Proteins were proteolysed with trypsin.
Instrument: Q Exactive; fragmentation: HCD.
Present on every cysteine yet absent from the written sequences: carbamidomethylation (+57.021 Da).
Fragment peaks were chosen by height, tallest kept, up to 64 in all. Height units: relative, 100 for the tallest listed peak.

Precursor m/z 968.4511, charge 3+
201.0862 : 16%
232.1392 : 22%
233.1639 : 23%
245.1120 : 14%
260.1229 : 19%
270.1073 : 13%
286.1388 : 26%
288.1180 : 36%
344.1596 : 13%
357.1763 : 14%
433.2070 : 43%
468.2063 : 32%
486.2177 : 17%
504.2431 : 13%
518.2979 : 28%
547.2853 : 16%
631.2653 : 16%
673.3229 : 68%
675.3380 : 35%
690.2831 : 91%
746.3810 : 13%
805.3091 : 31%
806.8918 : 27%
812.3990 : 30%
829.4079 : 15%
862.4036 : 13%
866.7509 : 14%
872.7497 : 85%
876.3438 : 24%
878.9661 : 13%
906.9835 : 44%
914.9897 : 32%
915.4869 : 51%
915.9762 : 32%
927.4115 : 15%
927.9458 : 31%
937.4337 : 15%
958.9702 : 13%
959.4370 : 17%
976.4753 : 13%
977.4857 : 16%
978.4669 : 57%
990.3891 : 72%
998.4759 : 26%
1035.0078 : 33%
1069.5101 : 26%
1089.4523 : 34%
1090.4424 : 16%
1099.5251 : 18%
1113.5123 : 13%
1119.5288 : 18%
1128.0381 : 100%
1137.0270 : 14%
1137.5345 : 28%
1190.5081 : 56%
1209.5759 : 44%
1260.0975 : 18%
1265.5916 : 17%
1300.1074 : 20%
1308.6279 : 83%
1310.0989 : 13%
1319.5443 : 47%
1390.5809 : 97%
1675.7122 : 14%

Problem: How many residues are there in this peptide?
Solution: 27 amino acid residues.

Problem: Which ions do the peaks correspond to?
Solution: 201.0862 is b2 | 260.1229 is a3 | 270.1073 is b3-18 | 286.1388 is int SPT | 288.1180 is b3 | 357.1763 is int ASPT | 468.2063 is b5-18 | 486.2177 is b5 | 547.2853 is y5 | 631.2653 is b6-18 | 675.3380 is y6 | 806.8918 is y15^2 | 812.3990 is y7 | 862.4036 is y16-17^2 | 872.7497 is y24^3 | 927.9458 is y17^2 | 978.4669 is y18^2 | 998.4759 is y8 | 1035.0078 is y19^2 | 1069.5101 is y9 | 1099.5251 is y20^2 | 1119.5288 is y21-17^2 | 1128.0381 is y21^2 | 1209.5759 is y22^2 | 1260.0975 is y23^2 | 1300.1074 is y24-17^2 | 1308.6279 is y24^2

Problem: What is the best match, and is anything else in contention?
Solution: [Acetyl]-SASPTYGELTNQGASTNIAWHQASVDR
Chance of being right: 0.99
Other candidates: none